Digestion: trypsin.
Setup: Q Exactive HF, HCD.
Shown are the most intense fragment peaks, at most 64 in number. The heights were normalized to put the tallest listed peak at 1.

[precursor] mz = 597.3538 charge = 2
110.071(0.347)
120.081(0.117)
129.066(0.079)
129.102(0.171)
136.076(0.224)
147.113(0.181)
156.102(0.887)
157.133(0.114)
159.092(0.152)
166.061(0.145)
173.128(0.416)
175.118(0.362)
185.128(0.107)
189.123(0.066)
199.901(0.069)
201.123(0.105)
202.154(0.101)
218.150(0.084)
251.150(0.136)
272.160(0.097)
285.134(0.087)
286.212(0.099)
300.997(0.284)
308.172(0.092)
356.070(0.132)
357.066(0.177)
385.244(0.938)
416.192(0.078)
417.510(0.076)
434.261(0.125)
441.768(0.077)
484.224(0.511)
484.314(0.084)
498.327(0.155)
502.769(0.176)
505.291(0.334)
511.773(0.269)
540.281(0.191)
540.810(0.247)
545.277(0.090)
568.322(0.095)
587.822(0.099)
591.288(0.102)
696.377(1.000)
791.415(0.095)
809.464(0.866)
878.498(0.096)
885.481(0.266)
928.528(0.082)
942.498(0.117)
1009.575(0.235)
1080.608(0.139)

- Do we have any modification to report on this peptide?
  Yes, modified as follows: lactylation on K3.

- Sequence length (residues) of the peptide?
  The peptide has 10 residues.

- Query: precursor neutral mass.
  The value is 1192.693 Da, the product of (m/z − 1.00728) and 2.

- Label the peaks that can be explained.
  175.118 [y1] | 484.224 [y4] | 696.377 [y6] | 809.464 [y7] | 1009.575 [y8] | 505.291 [y8++] | 1080.608 [y9] | 540.810 [y9++] | 185.128 [b2] | 385.244 [b3] | 498.327 [b4] | 157.133 [a2] | 272.160 [int(AK[+72.0211])] | 308.172 [int(IGH)] | 484.314 [int(AK[+72.0211]IV)] | 110.071 [immonium H]

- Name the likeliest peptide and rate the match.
  LAK[+72.0211]IVIGHDR
Match probability: 90%

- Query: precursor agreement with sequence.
  Compared with the calculated m/z (597.3537), the error amounts to +0.2 ppm.